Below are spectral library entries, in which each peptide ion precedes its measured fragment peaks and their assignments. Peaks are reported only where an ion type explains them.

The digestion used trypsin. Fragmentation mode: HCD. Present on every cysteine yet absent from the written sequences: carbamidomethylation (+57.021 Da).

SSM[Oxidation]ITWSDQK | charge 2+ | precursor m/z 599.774
147.076	10	a2
147.112	27	y1
159.091	5	immonium W
175.071	8	b2
233.131	27	internal-M[Oxidation]I-CO
235.074	19	internal-SM[Oxidation]
244.094	4	internal-DQ
257.160	33	y2-H2O
258.147	41	y2-NH3
261.127	6	internal-M[Oxidation]I
275.170	35	y2
288.133	8	internal-TW
304.096	19	b3-H2O
322.106	49	b3
331.127	5	internal-SDQ
390.199	24	y3
459.219	6	y4-H2O
460.205	6	y4-NH3
472.241	5	b5-CH4SO
477.231	54	y4
490.191	6	internal-TWSD
518.228	6	b5-H2O
663.307	58	y5
746.349	8	y6-H2O
764.355	100	y6
859.428	8	y7-H2O
877.441	48	y7
960.470	6	y8-CH4SO
1024.489	8	y8
Match probability: 0.99

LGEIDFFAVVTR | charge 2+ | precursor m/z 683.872
143.118	6	a2
171.113	43	b2
175.119	13	y1
187.072	12	internal-GE
201.123	3	internal-VT
215.139	11	internal-EI-CO
229.118	3	internal-ID
235.108	2	internal-DF-CO
243.134	3	internal-EI
259.140	4	y2-NH3
263.102	5	internal-DF
270.181	3	internal-AVV
272.162	7	a3
276.167	8	y2
300.155	63	b3
318.181	3	internal-FAV
358.211	4	y3-NH3
366.181	3	internal-FFA
375.235	16	y3
376.188	3	internal-IDF
385.247	6	a4
410.171	4	internal-DFF
413.239	3	b4
415.181	8	internal-GEID
474.304	15	y4
481.208	7	internal-DFFA
545.340	35	y5
692.408	48	y6
839.477	61	y7
954.503	100	y8
1067.586	35	y9
1196.625	6	y10
1235.638	2	y11-H2O
1253.655	20	y11
1254.658	22	y11 13C
Match probability: 0.99

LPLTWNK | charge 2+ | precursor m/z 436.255
147.112	28	y1
159.091	8	immonium W
183.149	80	a2
211.143	40	b2
243.146	21	y2-H2O
244.129	17	y2-NH3
261.155	47	y2
312.190	8	internal-PLT
370.709	19	y6-H2O 2+
379.712	100	y6 2+
430.210	6	y3-NH3
447.235	30	y3
548.282	88	y4
612.315	6	internal-PLTWN
661.363	76	y5
758.421	49	y6
Match probability: 0.99

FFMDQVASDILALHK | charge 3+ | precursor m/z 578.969
147.113	10	y1
201.123	15	internal-DI-CO
229.119	3	internal-DI
244.092	37	internal-DQ
247.074	6	internal-MD
251.151	11	internal-LH
266.160	22	y2-H2O
267.149	100	a2
284.172	51	y2
295.144	36	b2
343.161	15	internal-DQV
375.134	44	internal-MDQ
394.143	6	internal-FMD
397.257	22	y3
413.240	3	internal-DILA
426.187	4	b3
468.291	30	y4
474.205	6	internal-MDQV
484.284	5	y9 2+
541.210	7	b4
581.376	39	y5
588.844	6	y11-H2O 2+
589.338	11	y11-NH3 2+
669.272	13	b5
694.458	20	y6
768.329	4	b6
809.492	16	y7
896.519	52	y8
949.558	10	y9-H2O
967.556	84	y9
1066.625	24	y10
Match probability: 0.99